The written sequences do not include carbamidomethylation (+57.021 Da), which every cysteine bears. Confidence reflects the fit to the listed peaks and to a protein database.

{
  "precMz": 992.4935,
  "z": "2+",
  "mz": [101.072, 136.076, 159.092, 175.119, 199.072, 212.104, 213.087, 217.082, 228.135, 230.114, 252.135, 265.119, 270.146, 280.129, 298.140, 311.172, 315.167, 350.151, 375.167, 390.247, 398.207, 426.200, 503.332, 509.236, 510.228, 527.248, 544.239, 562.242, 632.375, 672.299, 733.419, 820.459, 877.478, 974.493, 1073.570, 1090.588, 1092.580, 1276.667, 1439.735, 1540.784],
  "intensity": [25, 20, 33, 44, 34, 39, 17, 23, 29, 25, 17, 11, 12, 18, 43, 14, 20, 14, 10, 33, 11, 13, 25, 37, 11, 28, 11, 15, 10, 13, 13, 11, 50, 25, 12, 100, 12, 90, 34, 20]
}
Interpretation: ESVQTYWVNGSTEISKR
Confidence in the match: confident, 99%
Other possibilities: nothing close
Modified residues: none | Calculated monoisotopic mass: 1982.9698 Da | Source protein: Uncharacterized protein (NCU09693, V5IL77) | Order not fixed by the main ion series: E1-S2, V3-Q4, V8-N9, S15-K16
Assignments: 175.12 = y1, 390.25 = y3, 503.33 = y4, 632.38 = y5, 733.42 = y6, 820.46 = y7, 877.48 = y8, 1090.59 = y10, 1276.67 = y11, 1439.74 = y12, 1540.78 = y13, 217.08 = b2, 974.49 = y9-17, 1073.57 = y10-17, 199.07 = b2-18, 298.14 = b3-18, 426.20 = b4-18, 527.25 = b5-18, 212.10 = QT-18 internal, 228.14 = VQ internal, 230.11 = QT internal, 265.12 = TY internal, 315.17 = SVQ internal, 350.15 = YW internal, 101.07 = Imm-Q, 136.08 = Imm-Y, 159.09 = Imm-W

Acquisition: Taxonomy: Neurospora crassa. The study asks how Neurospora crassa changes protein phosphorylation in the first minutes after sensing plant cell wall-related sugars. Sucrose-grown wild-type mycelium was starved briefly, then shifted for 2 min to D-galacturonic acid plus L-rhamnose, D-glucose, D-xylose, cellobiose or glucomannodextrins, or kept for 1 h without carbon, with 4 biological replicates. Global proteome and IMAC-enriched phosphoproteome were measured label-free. Conditions of this sample: strain: FGSC 2489; genotype: wild type; medium: Vogel's salts, pre-grown on 2% sucrose; treatment: cellobiose; dose: 0.5%; time: 2 minute. The proteins underwent trypsin digestion. The data come from Q Exactive.